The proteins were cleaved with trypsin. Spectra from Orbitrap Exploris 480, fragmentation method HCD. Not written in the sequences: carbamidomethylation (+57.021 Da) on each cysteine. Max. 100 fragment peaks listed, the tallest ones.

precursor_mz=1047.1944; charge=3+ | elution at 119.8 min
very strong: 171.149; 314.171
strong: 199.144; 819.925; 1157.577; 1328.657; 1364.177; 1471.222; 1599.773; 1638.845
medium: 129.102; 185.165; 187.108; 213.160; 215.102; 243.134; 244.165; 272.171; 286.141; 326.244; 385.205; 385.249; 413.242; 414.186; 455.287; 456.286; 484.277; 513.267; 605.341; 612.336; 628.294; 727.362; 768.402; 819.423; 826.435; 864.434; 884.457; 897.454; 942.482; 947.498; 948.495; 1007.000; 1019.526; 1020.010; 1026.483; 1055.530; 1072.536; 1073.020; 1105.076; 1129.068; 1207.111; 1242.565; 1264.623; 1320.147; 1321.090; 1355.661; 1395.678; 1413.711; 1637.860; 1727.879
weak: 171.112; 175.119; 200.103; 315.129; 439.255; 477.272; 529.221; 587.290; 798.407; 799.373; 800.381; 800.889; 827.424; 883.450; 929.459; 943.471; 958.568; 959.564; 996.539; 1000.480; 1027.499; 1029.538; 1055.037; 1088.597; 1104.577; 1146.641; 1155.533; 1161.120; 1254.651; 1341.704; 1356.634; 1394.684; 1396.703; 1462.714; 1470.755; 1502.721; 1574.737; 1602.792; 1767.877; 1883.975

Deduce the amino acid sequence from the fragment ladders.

The precursor at m/z 1047.1944, charge 3+, has a neutral mass of 3138.561 Da.

For the y series, read from the C-terminus and start from water plus a proton (19.018):
y1 175.119: +156.101 = R
y2 272.171: +97.052 = P
y? 605.341: +333.170 = an open gap
y? 768.402: +163.061 = Y
y? 897.454: +129.052 = E
y? 1026.483: +129.029 = E
y? 1155.533: +129.050 = E
y? 1242.565: +87.032 = S
y? 1355.661: +113.096 = L/I
y? 1502.721: +147.060 = F
y? 1599.773: +97.052 = P
y? 1727.879: +128.106 = K
y? 1883.975: +156.096 = perhaps R, or G + V (order unknown)
Gap from the last y ion to MH+: 1255.59 = an open gap

Start at 1.007 (a proton) and follow the b series from the N-terminus:
b2 199.144: +198.137 = tentatively V + V
b3 314.171: +115.027 = D
b4 413.242: +99.071 = V
b5 484.277: +71.035 = A
b6 612.336: +128.059 = Q
b7 727.362: +115.026 = D
b8 826.435: +99.073 = V
b9 883.450: +57.015 = G
b10 996.539: +113.089 = L/I
b? 1637.860: +641.321 = an open gap

Given the precursor mass, the b ion at 996.539 and the y ion at 1883.975 break bonds that are 260.06 apart: an open gap

The steps fix {198.137}DVAQDVGL{260.06}{156.096}KPFLSEEEY{333.170}PR, where a mass stands for residues that they leave open. I and L are not distinguished.

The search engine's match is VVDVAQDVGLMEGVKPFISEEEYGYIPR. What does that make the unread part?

- VV: calculated 198.137, observed 198.137
- ME: calculated 260.083, observed 260.06
- GV: calculated 156.090, observed 156.096
- GYI: calculated 333.169, observed 333.170
Whole peptide: calculated 3138.558 Da, measured 3138.561.

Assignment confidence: 0.99
Peak labels:
171.112 internal VA
171.149 a2
175.119 y1
187.108 internal VD-CO
199.144 b2
200.103 internal AQ
215.102 internal VD
272.171 y2
286.141 internal DVA
314.171 b3
315.129 internal AQD
413.242 b4
484.277 b5
605.341 y5
612.336 b6
727.362 b7
768.402 y6
800.381 y13 2+
800.889 y13 2+ iso1
819.423 b16 2+
826.435 b8
864.434 y14 2+
883.450 b9
884.457 b17-NH3 2+
897.454 y7
942.482 y16 2+
996.539 b10
1007.000 y17 2+
1026.483 y8
1072.536 y18 2+
1129.068 y19 2+
1155.533 y9
1157.577 y20 2+
1207.111 y21 2+
1242.565 y10
1264.623 y22 2+
1320.147 y23-NH3 2+
1328.657 y23 2+
1355.661 y11
1364.177 y24 2+
1394.684 b14-H2O
1395.678 b14-NH3
1413.711 y25 2+
1462.714 y26-NH3 2+
1471.222 y26 2+
1502.721 y12
1599.773 y13
1637.860 b16
1727.879 y14
1767.877 b17-NH3
1883.975 y16